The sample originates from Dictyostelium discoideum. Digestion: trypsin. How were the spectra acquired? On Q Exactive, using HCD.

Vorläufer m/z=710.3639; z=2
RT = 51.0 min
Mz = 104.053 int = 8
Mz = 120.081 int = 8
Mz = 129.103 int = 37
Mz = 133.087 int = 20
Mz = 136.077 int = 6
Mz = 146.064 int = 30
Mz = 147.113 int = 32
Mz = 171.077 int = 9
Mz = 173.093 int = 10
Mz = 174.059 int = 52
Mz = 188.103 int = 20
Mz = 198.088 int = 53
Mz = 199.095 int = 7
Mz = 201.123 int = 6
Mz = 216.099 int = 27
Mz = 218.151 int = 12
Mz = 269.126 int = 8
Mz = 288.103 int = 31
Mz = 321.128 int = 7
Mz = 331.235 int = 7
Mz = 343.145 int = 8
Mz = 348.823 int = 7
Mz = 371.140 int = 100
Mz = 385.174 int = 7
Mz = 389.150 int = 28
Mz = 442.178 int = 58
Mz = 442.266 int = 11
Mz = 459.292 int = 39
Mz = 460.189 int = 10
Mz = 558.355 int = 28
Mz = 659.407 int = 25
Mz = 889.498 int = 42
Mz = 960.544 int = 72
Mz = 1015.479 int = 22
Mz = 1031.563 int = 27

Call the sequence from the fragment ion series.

The precursor appears at m/z 710.3639 with charge 2+; its neutral mass is 1418.713 Da.

y-ion series, C-terminus onward, starting at 19.018 (water plus a proton):
y1 147.113: +128.095 = K
y2 218.151: +71.038 = A
y3 331.235: +113.084 = L/I
y4 459.292: +128.057 = Q
y5 558.355: +99.063 = V
y6 659.407: +101.052 = T
y8 889.498: +230.091 = a gap that could be E + T, or M + V
y9 960.544: +71.046 = A
y10 1031.563: +71.019 = A
Step from the last y ion to MH+: 388.16 = a stretch that the mass alone does not identify

With a proton (1.007) as the starting point, the b ladder from the N-terminus reads:
b1 174.059: +173.052 = M with the terminal +42.01
b2 288.103: +114.044 = N
b3 389.150: +101.047 = T
b4 460.189: +71.039 = A

These steps get as far as [Acetyl]-MNTAA<gap 230.091>TVQLAK, leaving the gaps open. Leu and Ile weigh the same, so both are written L.

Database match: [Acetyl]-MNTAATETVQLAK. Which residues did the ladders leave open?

TE weighs 230.090, for the gap of 230.091.
The peptide's calculated mass is 1418.708 Da.

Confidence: confident
Fragment ions: 147.113 y1 | 218.151 y2 | 331.235 y3 | 459.292 y4 | 558.355 y5 | 659.407 y6 | 889.498 y8 | 960.544 y9 | 1031.563 y10 | 174.059 b1 | 288.103 b2 | 389.150 b3 | 460.189 b4 | 129.103 y1-H2O | 201.123 y2-NH3 | 442.266 y4-NH3 | 371.140 b3-H2O | 442.178 b4-H2O | 146.064 a1 | 173.093 internal TA | 188.103 internal NT-CO | 198.088 internal NT-H2O | 216.099 internal NT | 104.053 imm M